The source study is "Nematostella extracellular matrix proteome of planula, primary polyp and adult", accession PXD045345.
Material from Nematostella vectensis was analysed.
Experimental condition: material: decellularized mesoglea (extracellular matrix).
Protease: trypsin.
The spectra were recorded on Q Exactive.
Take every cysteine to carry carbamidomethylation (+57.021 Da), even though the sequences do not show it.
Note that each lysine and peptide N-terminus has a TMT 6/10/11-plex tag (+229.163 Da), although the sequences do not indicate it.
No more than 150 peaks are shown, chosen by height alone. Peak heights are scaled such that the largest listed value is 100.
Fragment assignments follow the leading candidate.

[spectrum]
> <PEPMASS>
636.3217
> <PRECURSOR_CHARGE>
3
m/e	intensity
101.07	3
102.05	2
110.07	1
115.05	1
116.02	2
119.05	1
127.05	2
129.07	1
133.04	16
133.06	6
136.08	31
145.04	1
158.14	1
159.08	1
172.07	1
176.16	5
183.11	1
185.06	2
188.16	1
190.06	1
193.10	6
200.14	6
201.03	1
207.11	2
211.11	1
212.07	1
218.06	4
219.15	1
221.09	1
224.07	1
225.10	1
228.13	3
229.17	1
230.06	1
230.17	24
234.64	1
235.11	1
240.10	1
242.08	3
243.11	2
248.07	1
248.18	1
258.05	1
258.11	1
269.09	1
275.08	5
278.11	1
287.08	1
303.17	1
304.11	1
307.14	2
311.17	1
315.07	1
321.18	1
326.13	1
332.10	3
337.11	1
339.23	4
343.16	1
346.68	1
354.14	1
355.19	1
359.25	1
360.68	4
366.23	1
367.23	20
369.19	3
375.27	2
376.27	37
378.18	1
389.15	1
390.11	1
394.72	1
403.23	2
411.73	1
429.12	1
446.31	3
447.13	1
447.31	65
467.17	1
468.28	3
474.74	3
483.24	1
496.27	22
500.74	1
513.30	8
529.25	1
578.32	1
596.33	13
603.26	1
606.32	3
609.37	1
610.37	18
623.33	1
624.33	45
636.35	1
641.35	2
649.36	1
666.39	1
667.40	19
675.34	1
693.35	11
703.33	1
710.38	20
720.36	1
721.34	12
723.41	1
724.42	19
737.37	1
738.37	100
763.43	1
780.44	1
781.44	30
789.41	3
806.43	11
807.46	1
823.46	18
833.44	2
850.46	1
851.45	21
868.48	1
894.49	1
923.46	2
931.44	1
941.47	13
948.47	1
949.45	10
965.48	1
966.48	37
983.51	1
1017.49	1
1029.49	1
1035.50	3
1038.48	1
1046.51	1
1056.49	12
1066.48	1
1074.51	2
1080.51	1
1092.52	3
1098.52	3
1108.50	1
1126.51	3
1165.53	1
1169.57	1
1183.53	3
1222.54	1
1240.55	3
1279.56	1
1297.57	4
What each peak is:
- 376.27: y1 +K
- 447.31: y2 +A
- 610.37: y3 +Y
- 667.40: y4 +G
- 724.42: y5 +G
- 781.44: y6 +G
- 941.47: y7 +C
- 1056.49: y8 +D
- 1169.57: y9 +I
- 367.23: b1 +H
- 496.27: b2 +E
- 624.33: b3 +Q
- 738.37: b4 +N
- 851.45: b5 +I
- 966.48: b6 +D
- 1126.51: b7 +C
- 1183.53: b8 +G
- 1240.55: b9 +G
- 1297.57: b10 +G
- 359.25: y1-NH3
- 1038.48: y8-H2O
- 606.32: b3-H2O
- 720.36: b4-H2O
- 721.34: b4-NH3
- 360.68: b4-H2O^2+
- 833.44: b5-H2O
- 948.47: b6-H2O
- 949.45: b6-NH3
- 474.74: b6-H2O^2+
- 1108.50: b7-H2O
- 1165.53: b8-H2O
- 1222.54: b9-H2O
- 1279.56: b10-H2O
- 339.23: a1
- 468.28: a2
- 596.33: a3
- 710.38: a4
- 823.46: a5
- 1098.52: a7
- 115.05: int(GG)
- 172.07: int(GGG)
- 190.06: int(CG-CO)
- 193.10: int(GY-CO)
- 200.14: int(NI-CO)
- 207.11: int(YA-CO)
- 218.06: int(CG)
- 221.09: int(GY)
- 228.13: int(NI)
- 235.11: int(YA)
- 240.10: int(EQ-H2O)
- 243.11: int(QN)
- 258.11: int(EQ)
- 275.08: int(CGG)
- 278.11: int(GGY)
- 332.10: int(CGGG)
- 343.16: int(NID)
- 389.15: int(IDC)
- 390.11: int(DCGG)
- 101.07: imm. Q
- 102.05: imm. E
- 110.07: imm. H
- 133.04: imm. C(cam)
- 136.08: imm. Y
- 230.17: whole tag
Interpretation: HEQNIDCGGGYAK [near certain]
Chemical formula: C75[13C]8H129N21[15N]2O26S
Mass error: +1.2 ppm
Share of listed intensity explained: 84%
Cleavages seen: 12 of 12
Protein match: Calreticulin (NEMVEDRAFT_v1g61368, A7RK57)
Residues: 70-82
Taxon: Nematostella vectensis
Measured neutral mass: 1905.943 Da